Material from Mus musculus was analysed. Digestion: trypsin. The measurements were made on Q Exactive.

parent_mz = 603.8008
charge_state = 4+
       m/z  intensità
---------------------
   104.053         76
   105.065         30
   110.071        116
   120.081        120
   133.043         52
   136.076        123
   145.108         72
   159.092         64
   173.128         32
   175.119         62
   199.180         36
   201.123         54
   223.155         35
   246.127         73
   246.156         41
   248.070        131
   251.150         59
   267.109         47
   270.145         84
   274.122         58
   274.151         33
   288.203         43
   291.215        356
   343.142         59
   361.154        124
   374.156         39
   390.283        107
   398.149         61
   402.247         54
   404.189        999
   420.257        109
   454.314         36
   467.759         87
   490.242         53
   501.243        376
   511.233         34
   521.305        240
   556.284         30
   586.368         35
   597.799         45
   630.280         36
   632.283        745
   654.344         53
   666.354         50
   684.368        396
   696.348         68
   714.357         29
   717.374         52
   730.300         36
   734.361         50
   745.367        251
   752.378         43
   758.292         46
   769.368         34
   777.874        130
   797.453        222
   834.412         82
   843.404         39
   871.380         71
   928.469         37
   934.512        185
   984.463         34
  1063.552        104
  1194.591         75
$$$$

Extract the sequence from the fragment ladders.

With m/z 603.8008 and charge 4+, the precursor has a neutral mass of 2411.174 Da.

Reading from the C-terminal end, the y series starts at water plus a proton (19.018):
y1 291.215: +272.197 = K(+144.10)
y2 420.257: +129.042 = E
y3 521.305: +101.048 = T
y4 684.368: +163.063 = Y
y5 797.453: +113.085 = L/I
y6 934.512: +137.059 = H
y7 1063.552: +129.040 = E
y8 1194.591: +131.039 = M
From the final y ion to the whole peptide (MH+): 1217.59 = residues not identified by this step

We read the b series from the N-terminus, starting from a proton (1.007):
b(n) 404.189: +403.182 = a mass that would fit C(+57.02) + V, or M + Q, after taking off the terminal +144.10
b(n) 501.243: +97.054 = P
b(n) 632.283: +131.040 = M
b(n) 745.367: +113.084 = L/I

Between the cleavages of b 745.367 and y 1194.591, by the precursor mass: 473.23 = residues not identified by this step

Combined: (403.182 Da)PML(473.23 Da)MEHLYTEK(itraq4). These steps give only the mass of each gap. I and L are not distinguished.

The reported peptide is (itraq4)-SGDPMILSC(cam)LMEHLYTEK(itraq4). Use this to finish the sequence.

Gap 403.182 -> (itraq4)-SGD (403.182)
Gap 473.23 -> LSC(cam)L (473.231)
Its calculated mass is 2411.178 Da, and the precursor gives 2411.174.

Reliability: firm
Annotated peaks: 104.053 (M immonium); 110.071 (H immonium); 133.043 (C(cam) immonium); 136.076 (Y immonium); 145.108 (cleaved tag); 173.128 (LS-CO internal); 201.123 (LS internal); 223.155 (HL-CO internal); 246.127 (C(cam)L-CO internal); 248.070 (SC(cam) internal); 251.150 (HL internal); 267.109 (EH internal); 274.122 (C(cam)L internal); 291.215 (y1); 343.142 (LSC(cam)-H2O internal); 361.154 (LSC(cam) internal); 398.149 (MEH internal); 402.247 (y2-H2O); 404.189 (b3); 420.257 (y2); 467.759 (y6^2); 501.243 (b4); 511.233 (LMEH internal); 521.305 (y3); 597.799 (y8^2); 632.283 (b5); 654.344 (y9^2); 666.354 (y4-H2O); 684.368 (y4); 717.374 (a6); 734.361 (y10^2); 745.367 (b6); 769.368 (y11-NH3^2); 777.874 (y11^2); 797.453 (y5); 834.412 (y12^2); 934.512 (y6); 1063.552 (y7); 1194.591 (y8)